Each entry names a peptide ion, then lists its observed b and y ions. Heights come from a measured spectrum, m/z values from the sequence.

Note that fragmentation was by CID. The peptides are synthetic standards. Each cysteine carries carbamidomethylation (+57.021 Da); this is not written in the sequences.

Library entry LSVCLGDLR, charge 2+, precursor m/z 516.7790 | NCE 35
175.119 (I=0.117) = y1
201.123 (I=0.128) = b2
288.203 (I=0.637) = y2
300.192 (I=0.034) = b3
367.187 (I=0.045) = y6++
403.230 (I=0.111) = y3
416.721 (I=1.000) = y7++
460.222 (I=0.963) = b4
460.237 (I=0.963) = y8++
460.251 (I=0.963) = y4
573.307 (I=0.567) = b5
573.336 (I=0.567) = y5
630.328 (I=0.026) = b6
733.366 (I=0.801) = y6
745.355 (I=0.448) = b7
832.435 (I=0.451) = y7
858.439 (I=0.041) = b8
919.467 (I=0.135) = y8

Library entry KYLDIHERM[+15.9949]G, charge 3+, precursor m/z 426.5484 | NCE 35
223.075 (I=0.004) = y2
292.166 (I=0.009) = b2
317.184 (I=0.004) = b5++
323.142 (I=0.051) = y5++
379.684 (I=1.000) = y6++
385.713 (I=0.030) = b6++
405.250 (I=0.224) = b3
437.198 (I=0.006) = y7++
450.235 (I=0.006) = b7++
493.740 (I=0.068) = y8++
508.218 (I=0.071) = y4
520.277 (I=0.263) = b4
528.285 (I=0.002) = b8++
575.271 (I=0.323) = y9++
601.803 (I=0.025) = b9++
633.361 (I=0.017) = b5
645.277 (I=0.009) = y5
758.361 (I=0.003) = y6
873.388 (I=0.005) = y7

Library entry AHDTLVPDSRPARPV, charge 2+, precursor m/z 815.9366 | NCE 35
324.130 (I=0.026) = b3
371.240 (I=0.008) = y3
391.735 (I=0.140) = y7++
425.178 (I=0.029) = b4
425.209 (I=0.029) = b8++
442.277 (I=0.004) = y4
449.249 (I=0.008) = y8++
497.775 (I=0.031) = y9++
538.262 (I=0.160) = b5
539.330 (I=0.146) = y5
546.775 (I=0.001) = b10++
547.309 (I=0.037) = y10++
595.302 (I=0.003) = b11++
603.851 (I=0.020) = y11++
637.330 (I=0.500) = b6
654.375 (I=0.782) = y12++
695.431 (I=0.017) = y6
708.871 (I=0.169) = b13++
711.889 (I=0.146) = y13++
734.383 (I=0.007) = b7
757.397 (I=0.027) = b14++
780.418 (I=0.048) = y14++
782.463 (I=1.000) = y7
849.410 (I=0.256) = b8
897.490 (I=0.007) = y8
936.442 (I=0.007) = b9
994.543 (I=0.179) = y9
1092.543 (I=0.075) = b10
1093.611 (I=0.061) = y10
1189.596 (I=0.012) = b11
1206.695 (I=0.008) = y11
1260.633 (I=0.005) = b12
1307.743 (I=0.008) = y12
1416.734 (I=0.002) = b13
1422.770 (I=0.006) = y13

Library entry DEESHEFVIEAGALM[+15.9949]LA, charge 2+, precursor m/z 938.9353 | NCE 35
350.174 (I=0.105) = y3
374.119 (I=0.025) = b3
461.151 (I=0.014) = b4
463.258 (I=0.095) = y4
487.199 (I=0.010) = b8++
534.296 (I=0.037) = y5
591.317 (I=0.143) = y6
598.210 (I=0.037) = b5
608.262 (I=0.030) = b10++
643.780 (I=0.031) = b11++
662.354 (I=0.249) = y7
672.291 (I=0.089) = b12++
707.810 (I=0.152) = b13++
727.253 (I=0.076) = b6
752.379 (I=0.077) = y14++
764.352 (I=0.212) = b14++
791.397 (I=0.685) = y8
837.869 (I=1.000) = b15++
874.321 (I=0.271) = b7
881.422 (I=0.158) = y16++
894.411 (I=0.889) = b16++
904.481 (I=0.476) = y9
973.390 (I=0.598) = b8
1003.549 (I=0.095) = y10
1086.474 (I=0.995) = b9
1150.618 (I=0.032) = y11
1215.516 (I=0.484) = b10
1279.660 (I=0.015) = y12
1286.554 (I=0.372) = b11
1343.575 (I=0.092) = b12
1414.612 (I=0.239) = b13
1416.719 (I=0.023) = y13
1503.751 (I=0.008) = y14
1527.696 (I=0.212) = b14
1632.794 (I=0.005) = y15
1674.732 (I=0.017) = b15

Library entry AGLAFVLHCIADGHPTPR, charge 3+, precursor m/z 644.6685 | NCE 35
242.150 (I=0.067) = b3
272.172 (I=0.033) = y2
304.169 (I=0.033) = y5++
313.187 (I=0.060) = b4
332.680 (I=0.143) = y6++
373.219 (I=0.035) = y3
390.193 (I=0.052) = y7++
405.237 (I=0.009) = b8++
425.712 (I=0.031) = y8++
460.255 (I=0.092) = b5
470.272 (I=0.723) = y4
482.254 (I=0.045) = y9++
485.252 (I=0.018) = b9++
559.324 (I=0.139) = b6
562.269 (I=0.202) = y10++
577.313 (I=0.024) = b11++
607.331 (I=0.083) = y5
630.799 (I=0.402) = y11++
634.826 (I=0.052) = b12++
663.337 (I=0.017) = b13++
664.353 (I=0.131) = y6
672.408 (I=0.050) = b7
687.341 (I=0.586) = y12++
731.867 (I=0.389) = b14++
736.875 (I=0.578) = y13++
779.379 (I=0.089) = y7
780.393 (I=0.060) = b15++
809.467 (I=0.092) = b8
810.409 (I=1.000) = y14++
830.917 (I=0.192) = b16++
845.928 (I=0.565) = y15++
850.417 (I=0.107) = y8
879.443 (I=0.030) = b17++
902.470 (I=0.062) = y16++
930.981 (I=0.032) = y17++
963.501 (I=0.041) = y9
969.497 (I=0.023) = b9
1082.582 (I=0.028) = b10
1123.531 (I=0.048) = y10
1153.619 (I=0.024) = b11
1260.590 (I=0.007) = y11
1268.646 (I=0.100) = b12
1325.667 (I=0.050) = b13
1462.726 (I=0.003) = b14

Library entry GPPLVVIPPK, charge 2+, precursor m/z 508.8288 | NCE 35
147.113 (I=0.006) = y1
155.081 (I=0.046) = b2
244.166 (I=0.025) = y2
252.134 (I=0.025) = b3
277.189 (I=0.002) = y5++
341.218 (I=0.948) = y3
365.218 (I=0.063) = b4
383.265 (I=0.001) = y7++
431.792 (I=0.137) = y8++
454.302 (I=0.178) = y4
464.287 (I=0.175) = b5
480.318 (I=0.049) = y9++
553.371 (I=0.206) = y5
563.355 (I=0.189) = b6
652.439 (I=0.150) = y6
676.439 (I=1.000) = b7
765.523 (I=0.065) = y7
773.492 (I=0.021) = b8
862.576 (I=0.587) = y8
870.545 (I=0.012) = b9

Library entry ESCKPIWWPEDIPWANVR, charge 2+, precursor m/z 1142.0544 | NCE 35
377.113 (I=0.012) = b3
388.230 (I=0.012) = y3
459.267 (I=0.008) = y4
505.208 (I=0.011) = b4
598.807 (I=0.005) = y10++
602.260 (I=0.010) = b5
645.347 (I=0.009) = y5
657.303 (I=0.009) = b10++
691.846 (I=0.002) = y11++
715.344 (I=0.036) = b6
742.399 (I=0.435) = y6
771.358 (I=0.001) = b12++
855.484 (I=0.624) = y7
889.954 (I=0.035) = y14++
901.424 (I=0.113) = b7
912.924 (I=0.001) = b14++
948.443 (I=0.001) = b15++
954.002 (I=0.035) = y15++
970.510 (I=0.090) = y8
1005.464 (I=0.008) = b16++
1034.017 (I=0.066) = y16++
1054.999 (I=0.005) = b17++
1077.533 (I=0.136) = y17++
1087.503 (I=0.280) = b8
1099.553 (I=0.039) = y9
1184.556 (I=0.004) = b9
1196.606 (I=1.000) = y10
1313.598 (I=0.023) = b10
1382.685 (I=0.468) = y11
1428.625 (I=0.249) = b11
1541.709 (I=0.136) = b12
1568.765 (I=0.310) = y12
1638.762 (I=0.002) = b13
1681.849 (I=0.016) = y13
1778.901 (I=0.399) = y14
1824.841 (I=0.006) = b14
1895.879 (I=0.017) = b15
1906.996 (I=0.004) = y15

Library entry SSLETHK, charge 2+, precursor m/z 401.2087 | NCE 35
147.113 (I=0.253) = y1
175.071 (I=0.282) = b2
257.635 (I=0.011) = y4++
284.172 (I=0.051) = y2
288.155 (I=0.038) = b3
314.177 (I=0.647) = y5++
328.156 (I=0.141) = b6++
357.693 (I=0.481) = y6++
385.219 (I=0.289) = y3
417.198 (I=0.044) = b4
514.262 (I=0.571) = y4
518.246 (I=0.015) = b5
627.346 (I=1.000) = y5
655.305 (I=0.177) = b6
714.378 (I=0.076) = y6

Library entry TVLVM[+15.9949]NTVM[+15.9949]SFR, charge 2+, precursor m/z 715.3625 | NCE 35
201.123 (I=0.007) = b2
314.207 (I=0.135) = b3
322.187 (I=0.046) = y2
409.219 (I=0.225) = y3
413.276 (I=0.096) = b4
509.228 (I=0.043) = y8++
556.255 (I=0.220) = y4
558.762 (I=0.116) = y9++
560.311 (I=0.093) = b5
615.305 (I=1.000) = y10++
655.323 (I=0.145) = y5
664.839 (I=0.033) = y11++
674.354 (I=0.088) = b6
756.371 (I=0.099) = y6
775.402 (I=0.037) = b7
870.414 (I=0.283) = y7
874.470 (I=0.042) = b8
1017.449 (I=0.484) = y8
1021.506 (I=0.099) = b9
1108.538 (I=0.030) = b10
1116.518 (I=0.210) = y9
1229.602 (I=0.092) = y10
1255.606 (I=0.049) = b11
1328.670 (I=0.001) = y11

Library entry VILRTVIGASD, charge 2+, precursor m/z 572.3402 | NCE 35
213.160 (I=0.054) = b2
221.077 (I=0.331) = y2
292.114 (I=0.022) = y3
292.200 (I=0.022) = b5++
326.244 (I=0.014) = b3
349.135 (I=0.239) = y4
398.276 (I=0.002) = b7++
426.787 (I=0.010) = b8++
462.219 (I=0.454) = y5
462.305 (I=0.454) = b9++
466.264 (I=0.035) = y9++
482.345 (I=0.092) = b4
505.821 (I=0.456) = b10++
522.806 (I=0.015) = y10++
561.288 (I=0.016) = y6
583.393 (I=0.025) = b5
662.336 (I=0.056) = y7
682.461 (I=0.333) = b6
795.545 (I=1.000) = b7
818.437 (I=0.054) = y8
852.567 (I=0.094) = b8
923.604 (I=0.761) = b9
931.521 (I=0.240) = y9
1010.636 (I=0.013) = b10
1044.605 (I=0.002) = y10

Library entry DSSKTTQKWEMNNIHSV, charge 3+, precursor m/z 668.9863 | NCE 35
203.066 (I=0.014) = b2
205.118 (I=0.077) = y2
228.134 (I=0.008) = y4++
260.124 (I=0.006) = b5++
285.156 (I=0.005) = y5++
290.098 (I=0.014) = b3
342.177 (I=0.333) = y3
407.697 (I=0.014) = y7++
418.193 (I=0.086) = b4
438.725 (I=0.077) = b8++
455.261 (I=0.118) = y4
472.219 (I=0.042) = y8++
519.241 (I=0.163) = b5
531.764 (I=0.266) = b9++
565.258 (I=0.212) = y9++
569.304 (I=0.244) = y5
596.286 (I=0.469) = b10++
620.289 (I=0.339) = b6
661.806 (I=0.049) = b11++
683.347 (I=0.270) = y6
693.335 (I=0.165) = y11++
718.827 (I=0.132) = b12++
743.859 (I=0.279) = y12++
748.347 (I=0.337) = b7
775.849 (I=0.479) = b13++
794.383 (I=0.782) = y13++
814.388 (I=0.656) = y7
832.391 (I=0.996) = b14++
858.430 (I=0.255) = y14++
876.442 (I=0.504) = b8
900.920 (I=1.000) = b15++
901.946 (I=0.395) = y15++
943.430 (I=0.444) = y8
944.436 (I=0.264) = b16++
945.462 (I=0.062) = y16++
1062.521 (I=0.064) = b9
1129.510 (I=0.250) = y9
1191.564 (I=0.035) = b10
1257.604 (I=0.015) = y10
1322.604 (I=0.013) = b11
1436.647 (I=0.002) = b12
1663.774 (I=0.001) = b14

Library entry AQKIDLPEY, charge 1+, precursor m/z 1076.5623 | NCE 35
311.124 (I=0.007) = y2
328.198 (I=0.013) = b3
408.177 (I=0.043) = y3
441.282 (I=0.177) = b4
521.261 (I=0.059) = y4
556.309 (I=0.176) = b5
636.288 (I=0.003) = y5
669.393 (I=1.000) = b6
749.372 (I=0.015) = y6
766.446 (I=0.029) = b7
877.467 (I=0.137) = y7
895.488 (I=0.154) = b8
1005.525 (I=0.002) = y8

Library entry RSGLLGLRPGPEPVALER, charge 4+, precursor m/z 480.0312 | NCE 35
152.584 (I=0.001) = y2++
175.119 (I=0.005) = y1
209.126 (I=0.004) = y3++
244.645 (I=0.027) = y4++
264.169 (I=0.014) = b5++
285.184 (I=0.001) = b8+++
292.679 (I=0.008) = b6++
294.179 (I=0.001) = y5++
301.162 (I=0.002) = b3
304.162 (I=0.031) = y2
317.535 (I=0.001) = b9+++
342.706 (I=0.474) = y6++
349.221 (I=0.014) = b7++
368.893 (I=0.009) = b11+++
407.227 (I=0.004) = y7++
407.563 (I=0.004) = y11+++
411.907 (I=0.146) = b12+++
414.246 (I=0.037) = b4
417.246 (I=0.084) = y3
427.272 (I=0.058) = b8++
444.258 (I=0.232) = b13+++
464.265 (I=0.020) = y13+++
475.798 (I=0.002) = b9++
484.264 (I=0.001) = y9++
488.283 (I=0.215) = y4
500.960 (I=0.091) = b15+++
501.960 (I=0.036) = y14+++
504.309 (I=0.049) = b10++
527.330 (I=0.019) = b5
532.790 (I=0.018) = y10++
538.654 (I=0.017) = b16+++
539.654 (I=0.010) = y15+++
552.835 (I=0.007) = b11++
558.661 (I=0.005) = y16+++
584.352 (I=0.013) = b6
587.351 (I=0.042) = y5
587.672 (I=0.042) = y17+++
610.841 (I=0.009) = y11++
617.357 (I=1.000) = b12++
665.883 (I=0.031) = b13++
667.383 (I=0.016) = y12++
684.404 (I=0.111) = y6
695.894 (I=0.035) = y13++
697.436 (I=0.008) = b7
715.417 (I=0.074) = b14++
750.936 (I=0.029) = b15++
752.436 (I=0.005) = y14++
807.478 (I=0.001) = b16++
808.978 (I=0.001) = y15++
813.446 (I=0.003) = y7
837.489 (I=0.001) = y16++
853.537 (I=0.001) = b8
950.589 (I=0.001) = b9
967.521 (I=0.001) = y9
1064.573 (I=0.001) = y10